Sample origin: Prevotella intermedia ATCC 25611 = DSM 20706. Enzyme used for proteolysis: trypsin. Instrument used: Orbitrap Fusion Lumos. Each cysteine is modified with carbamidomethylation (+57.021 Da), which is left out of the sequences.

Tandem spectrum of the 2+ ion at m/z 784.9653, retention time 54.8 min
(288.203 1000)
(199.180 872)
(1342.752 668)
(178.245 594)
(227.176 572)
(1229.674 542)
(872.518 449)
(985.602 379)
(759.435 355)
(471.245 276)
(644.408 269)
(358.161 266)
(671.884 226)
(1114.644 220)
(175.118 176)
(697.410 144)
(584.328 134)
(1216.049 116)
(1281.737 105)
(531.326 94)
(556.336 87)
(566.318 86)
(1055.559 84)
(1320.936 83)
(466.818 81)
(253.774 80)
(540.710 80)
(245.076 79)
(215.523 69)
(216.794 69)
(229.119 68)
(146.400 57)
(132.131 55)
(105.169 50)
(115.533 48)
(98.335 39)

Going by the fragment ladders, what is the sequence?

For precursor m/z 784.9653 and charge 2+: neutral mass 1567.916 Da.

The y ladder begins at 19.018 (water plus a proton) and is read from the C-terminus:
y1 175.118: +156.100 = R
y2 288.203: +113.085 = L/I
y4 531.326: +243.123 = tentatively D + K, or R + S, order unknown
y5 644.408: +113.082 = L/I
y6 759.435: +115.027 = D
y7 872.518: +113.083 = L/I
y8 985.602: +113.084 = L/I
y9 1114.644: +129.042 = E
y10 1229.674: +115.030 = D
y11 1342.752: +113.078 = L/I
Gap from the last y ion to MH+: 226.17 = possibly L/I + L/I

b ions: N-terminus first, starting mass one proton (1.007):
b2 227.176: +226.169 = possibly L/I + L/I
b? 584.328: +357.152 = residues left unassigned
b? 697.410: +113.082 = L/I
b? 1281.737: +584.327 = residues left unassigned
The whole peptide (MH+ - H2O) lies 269.18 above the last b ion, matching tentatively L/I + R, order unknown

Result: [226.169]LDELLDL[243.123]LR, incomplete where a mass is shown. Any L could be I.

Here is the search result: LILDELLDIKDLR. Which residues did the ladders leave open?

Gap 226.169 -> LI (226.168)
Gap 243.123 -> KD (243.122)
Its calculated mass is 1567.919 Da, and the precursor gives 1567.916.

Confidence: very high, 99%
Labelled peaks: 175.12: y1; 199.18: a2; 227.18: b2; 229.12: internal-LD; 245.08: internal-DE; 288.20: y2; 358.16: internal-LDE; 471.25: internal-ILDE; 531.33: y4; 556.34: a5; 566.32: b5-H2O; 584.33: b5; 644.41: y5; 671.88: y11^2; 697.41: b6; 759.44: y6; 872.52: y7; 985.60: y8; 1114.64: y9; 1229.67: y10; 1281.74: b11; 1342.75: y11